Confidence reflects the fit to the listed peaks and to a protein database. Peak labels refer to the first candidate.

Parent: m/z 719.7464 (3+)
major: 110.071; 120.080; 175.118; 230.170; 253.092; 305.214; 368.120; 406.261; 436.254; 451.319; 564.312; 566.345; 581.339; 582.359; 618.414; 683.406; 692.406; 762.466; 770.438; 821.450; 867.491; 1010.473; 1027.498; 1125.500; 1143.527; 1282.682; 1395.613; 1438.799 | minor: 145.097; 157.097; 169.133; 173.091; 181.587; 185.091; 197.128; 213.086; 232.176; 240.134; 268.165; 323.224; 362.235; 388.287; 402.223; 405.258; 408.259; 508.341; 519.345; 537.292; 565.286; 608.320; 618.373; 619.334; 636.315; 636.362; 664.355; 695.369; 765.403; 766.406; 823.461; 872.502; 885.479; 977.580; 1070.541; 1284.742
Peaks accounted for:
| m/z | ion |
|---|---|
| 451.319 | y1+ +K[TMTpro] |
| 582.359 | y2+ +M |
| 683.406 | y3+ +T |
| 770.438 | y4+ +S |
| 867.491 | y5+ +P |
| 692.406 | b3+ +MQK[TMTpro] |
| 821.450 | b4+ +E |
| 402.223 | b4-H2O++ |
| 305.214 | tag ion |
Sequence: MQK[TMTpro]EITALAPSTMK[TMTpro]
Estimated confidence: confident
Formula: C82[13C]14H167N19[15N]4O27S2; Mass error: -1.0 ppm; Matched intensity: 22%; Cleavages seen: 7 of 13; Precursor neutral mass: 2156.217 Da; Order not fixed by the main ion series: M1-K3, I5-A9

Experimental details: The sample was taken from Mus musculus. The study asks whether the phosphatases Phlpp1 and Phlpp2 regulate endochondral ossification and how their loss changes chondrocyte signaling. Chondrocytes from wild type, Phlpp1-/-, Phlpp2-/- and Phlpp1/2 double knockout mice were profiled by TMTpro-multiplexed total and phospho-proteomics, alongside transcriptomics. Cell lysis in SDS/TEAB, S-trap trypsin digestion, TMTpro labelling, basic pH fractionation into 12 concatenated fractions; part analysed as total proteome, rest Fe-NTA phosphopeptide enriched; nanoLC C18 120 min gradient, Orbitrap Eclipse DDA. Sample conditions: material: chondrocytes; extract: total protein (unenriched); fraction: 12. Protease: trypsin.